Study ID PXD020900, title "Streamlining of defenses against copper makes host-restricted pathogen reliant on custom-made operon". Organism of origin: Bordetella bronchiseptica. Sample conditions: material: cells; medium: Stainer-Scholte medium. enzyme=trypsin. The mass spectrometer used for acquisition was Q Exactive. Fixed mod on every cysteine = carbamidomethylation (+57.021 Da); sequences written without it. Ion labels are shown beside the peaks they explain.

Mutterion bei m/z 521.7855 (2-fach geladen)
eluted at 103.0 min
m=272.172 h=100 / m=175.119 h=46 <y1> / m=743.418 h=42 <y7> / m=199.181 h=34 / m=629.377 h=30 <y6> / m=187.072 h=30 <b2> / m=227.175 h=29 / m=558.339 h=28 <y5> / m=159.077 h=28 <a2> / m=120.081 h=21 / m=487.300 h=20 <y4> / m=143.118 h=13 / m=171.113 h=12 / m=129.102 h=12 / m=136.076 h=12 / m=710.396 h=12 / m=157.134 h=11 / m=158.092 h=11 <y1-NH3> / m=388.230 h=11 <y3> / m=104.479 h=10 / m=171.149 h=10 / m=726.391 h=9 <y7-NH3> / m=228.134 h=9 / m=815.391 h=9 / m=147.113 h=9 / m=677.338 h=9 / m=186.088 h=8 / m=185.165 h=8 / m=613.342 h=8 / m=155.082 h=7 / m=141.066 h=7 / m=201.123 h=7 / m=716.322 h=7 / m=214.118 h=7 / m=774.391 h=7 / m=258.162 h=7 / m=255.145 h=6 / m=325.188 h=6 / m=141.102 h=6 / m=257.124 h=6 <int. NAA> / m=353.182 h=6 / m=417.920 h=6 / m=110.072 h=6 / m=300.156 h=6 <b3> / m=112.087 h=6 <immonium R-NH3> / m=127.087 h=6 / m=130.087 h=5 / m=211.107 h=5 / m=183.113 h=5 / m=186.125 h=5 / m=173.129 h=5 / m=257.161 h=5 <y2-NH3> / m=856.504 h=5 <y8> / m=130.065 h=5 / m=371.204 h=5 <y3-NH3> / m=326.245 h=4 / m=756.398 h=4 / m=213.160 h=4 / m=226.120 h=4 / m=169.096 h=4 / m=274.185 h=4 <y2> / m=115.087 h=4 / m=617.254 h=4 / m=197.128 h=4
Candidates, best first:
  DALNAAVNVR, 99%
Molecular formula: C43H75N15O15 | Calculated mass: 1041.5567 Da | Precursor error: -0.2 ppm | Intensity explained: 37% | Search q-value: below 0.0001 | From protein: Protein HflC (L490_2998, A0ABR4RCF8) | Residues: 122-131 | Species: Bordetella bronchiseptica | Neutral mass: 1041.556 Da | Order taken from the database: D1-A2
Probably mixed in: ILVVDDDPR (2+), giving 227.175 = b2 | 272.172 = y2 | 326.245 = b3 | 617.254 = y5 | 716.322 = y6 | 815.391 = y7